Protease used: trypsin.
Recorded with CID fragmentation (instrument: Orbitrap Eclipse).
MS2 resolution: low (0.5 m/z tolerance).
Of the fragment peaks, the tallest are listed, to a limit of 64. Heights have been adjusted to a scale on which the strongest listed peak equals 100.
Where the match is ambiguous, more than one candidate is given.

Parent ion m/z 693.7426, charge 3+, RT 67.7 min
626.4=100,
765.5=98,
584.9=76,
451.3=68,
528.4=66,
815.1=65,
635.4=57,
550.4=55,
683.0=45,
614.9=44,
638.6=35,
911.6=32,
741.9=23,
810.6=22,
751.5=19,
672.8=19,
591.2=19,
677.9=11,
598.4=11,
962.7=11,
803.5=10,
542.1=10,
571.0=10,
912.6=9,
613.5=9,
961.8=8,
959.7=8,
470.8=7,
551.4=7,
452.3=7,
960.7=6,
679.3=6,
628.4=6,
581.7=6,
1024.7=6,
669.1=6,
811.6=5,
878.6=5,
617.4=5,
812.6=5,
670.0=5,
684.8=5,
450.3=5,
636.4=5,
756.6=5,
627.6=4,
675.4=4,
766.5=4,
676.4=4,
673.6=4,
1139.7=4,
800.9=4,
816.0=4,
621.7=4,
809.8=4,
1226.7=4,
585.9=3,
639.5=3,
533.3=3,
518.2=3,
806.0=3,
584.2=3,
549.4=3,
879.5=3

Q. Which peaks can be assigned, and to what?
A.
y1 451.3
y2 550.4
y4 810.6
y5 911.6
y6 1024.7
y7 1139.7
b5 803.5
b6++ 470.8
b8++ 584.9
b9++ 635.4
b11++ 765.5
b12++ 815.1
b9-H2O++ 626.4
b10-H2O++ 683.0
b7++ or b3-H2O 528.4
y1 iso1 452.3
y2 iso1 551.4
y4 iso1 811.6
y5 iso1 912.6

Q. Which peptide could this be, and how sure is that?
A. [+304.2071]-ALGQEHDITLFVK[+304.2071], probability 0.99